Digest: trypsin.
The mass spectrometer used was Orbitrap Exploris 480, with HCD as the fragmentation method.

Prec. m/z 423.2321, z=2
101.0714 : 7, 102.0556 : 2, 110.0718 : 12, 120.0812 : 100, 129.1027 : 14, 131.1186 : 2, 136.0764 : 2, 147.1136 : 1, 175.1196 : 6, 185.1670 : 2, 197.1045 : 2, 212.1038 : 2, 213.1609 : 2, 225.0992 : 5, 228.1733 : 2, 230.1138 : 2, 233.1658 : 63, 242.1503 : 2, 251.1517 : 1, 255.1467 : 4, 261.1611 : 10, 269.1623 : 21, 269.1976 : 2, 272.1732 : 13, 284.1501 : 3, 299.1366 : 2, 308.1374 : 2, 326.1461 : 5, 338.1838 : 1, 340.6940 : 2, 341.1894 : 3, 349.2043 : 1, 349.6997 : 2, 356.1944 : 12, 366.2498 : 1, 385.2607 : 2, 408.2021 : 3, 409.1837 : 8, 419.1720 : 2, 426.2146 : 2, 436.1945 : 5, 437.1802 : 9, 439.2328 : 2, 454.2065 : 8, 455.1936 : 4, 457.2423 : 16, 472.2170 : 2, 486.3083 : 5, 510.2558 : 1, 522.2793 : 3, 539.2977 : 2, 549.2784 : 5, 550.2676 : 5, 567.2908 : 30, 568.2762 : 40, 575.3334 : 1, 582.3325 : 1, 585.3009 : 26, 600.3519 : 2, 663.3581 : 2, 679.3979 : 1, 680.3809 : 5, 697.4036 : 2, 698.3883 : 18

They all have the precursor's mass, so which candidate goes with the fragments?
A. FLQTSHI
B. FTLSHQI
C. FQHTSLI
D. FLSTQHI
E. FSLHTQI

FLQTSHI, labeled A.

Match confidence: very strong, 99%
Peak assignments: Q immonium 101.07 | H immonium 110.07 | F immonium 120.08 | SH-CO internal 197.10 | QT-H2O internal 212.10 | SH internal 225.10 | QT internal 230.11 | a2 233.17 | LQ internal 242.15 | y2-H2O 251.15 | b2 261.16 | y2 269.16 | y5-H2O^2+ 284.15 | TSH-H2O internal 308.14 | TSH internal 326.15 | y3-H2O 338.18 | y6-H2O^2+ 340.69 | y6^2+ 349.70 | y3 356.19 | y4-H2O 439.23 | QTSH internal 454.21 | y4 457.24 | y5-H2O 567.29 | y5-NH3 568.28 | y5 585.30 | y6-H2O 680.38 | y6 698.39